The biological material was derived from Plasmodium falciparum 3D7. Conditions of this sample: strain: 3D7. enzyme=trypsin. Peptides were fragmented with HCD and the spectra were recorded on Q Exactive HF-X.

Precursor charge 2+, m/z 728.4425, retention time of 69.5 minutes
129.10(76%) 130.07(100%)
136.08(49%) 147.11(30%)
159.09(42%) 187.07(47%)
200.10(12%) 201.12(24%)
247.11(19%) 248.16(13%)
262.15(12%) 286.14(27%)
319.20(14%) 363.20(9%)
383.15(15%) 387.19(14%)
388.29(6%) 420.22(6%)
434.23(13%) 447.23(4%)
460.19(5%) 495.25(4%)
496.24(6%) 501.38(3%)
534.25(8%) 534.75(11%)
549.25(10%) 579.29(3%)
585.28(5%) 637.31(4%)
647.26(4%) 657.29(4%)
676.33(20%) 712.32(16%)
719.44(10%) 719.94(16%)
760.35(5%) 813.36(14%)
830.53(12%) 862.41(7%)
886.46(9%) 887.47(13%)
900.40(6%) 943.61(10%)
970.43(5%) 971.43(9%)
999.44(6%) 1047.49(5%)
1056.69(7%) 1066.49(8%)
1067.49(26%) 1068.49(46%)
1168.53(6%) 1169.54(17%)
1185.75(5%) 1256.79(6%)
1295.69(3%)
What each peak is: 147.11 y1; 388.29 y3; 501.38 y4; 830.53 y7; 1185.75 y10; 1256.79 y11; 200.10 b2; 129.10 y1-H2O; 383.15 b4-NH3; 495.25 b5-H2O; 496.24 b5-NH3; 719.44 p-H2O²⁺; 719.94 p-H2O²⁺ isotope
Sequences that fit: {"QAAELLESIILKK": "firm"}
Formula: C66H118N16O20
Calculated mass: 1454.8708 Da
Mass error: -0.3 ppm
Backbone bonds with an ion: 6 of 12
From protein: High molecular weight rhoptry protein 2 (RhopH2, C0H571)
Location: 953-965
Neutral mass: 1454.870 Da
Residues whose order the peaks leave open: Q1-A2, E4-L6, E7-I9, L11-K12